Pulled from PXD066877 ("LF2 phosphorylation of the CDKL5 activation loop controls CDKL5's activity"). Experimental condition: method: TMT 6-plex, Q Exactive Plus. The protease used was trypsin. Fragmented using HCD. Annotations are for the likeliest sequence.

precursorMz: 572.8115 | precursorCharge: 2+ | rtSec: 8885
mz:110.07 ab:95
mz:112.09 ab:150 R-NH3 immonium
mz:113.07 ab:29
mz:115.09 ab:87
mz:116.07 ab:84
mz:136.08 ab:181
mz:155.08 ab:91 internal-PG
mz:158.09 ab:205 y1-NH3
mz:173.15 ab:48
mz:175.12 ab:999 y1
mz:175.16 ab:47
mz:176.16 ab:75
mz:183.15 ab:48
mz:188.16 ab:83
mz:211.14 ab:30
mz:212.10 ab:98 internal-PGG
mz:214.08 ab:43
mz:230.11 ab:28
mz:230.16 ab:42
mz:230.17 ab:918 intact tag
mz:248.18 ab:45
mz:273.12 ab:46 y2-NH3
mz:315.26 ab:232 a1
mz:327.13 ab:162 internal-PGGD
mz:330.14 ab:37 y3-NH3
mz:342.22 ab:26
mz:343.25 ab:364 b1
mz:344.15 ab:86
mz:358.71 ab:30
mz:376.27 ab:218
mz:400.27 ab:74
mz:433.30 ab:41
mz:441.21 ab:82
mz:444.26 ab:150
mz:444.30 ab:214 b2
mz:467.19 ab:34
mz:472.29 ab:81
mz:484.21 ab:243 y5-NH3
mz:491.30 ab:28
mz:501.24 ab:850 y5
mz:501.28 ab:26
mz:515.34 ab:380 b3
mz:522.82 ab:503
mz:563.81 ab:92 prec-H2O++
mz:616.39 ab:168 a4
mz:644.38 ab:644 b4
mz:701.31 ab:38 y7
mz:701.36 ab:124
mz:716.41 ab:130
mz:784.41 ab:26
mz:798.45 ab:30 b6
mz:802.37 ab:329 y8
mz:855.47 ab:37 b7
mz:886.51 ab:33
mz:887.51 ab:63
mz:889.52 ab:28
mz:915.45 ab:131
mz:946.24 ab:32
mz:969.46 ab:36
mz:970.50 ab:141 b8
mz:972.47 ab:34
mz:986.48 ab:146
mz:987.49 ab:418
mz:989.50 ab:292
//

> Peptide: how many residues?
It contains 9 residues.

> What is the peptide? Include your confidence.
- (tmt)-LTAEPGGDR (99%)

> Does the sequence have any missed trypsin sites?
No.

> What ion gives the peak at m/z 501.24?
The peak at m/z 501.24 is assigned to y5, which represents the last 5 residues (PGGDR), charge 1+.

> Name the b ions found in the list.
b1, b2, b3, b4, b6, b7 and b8.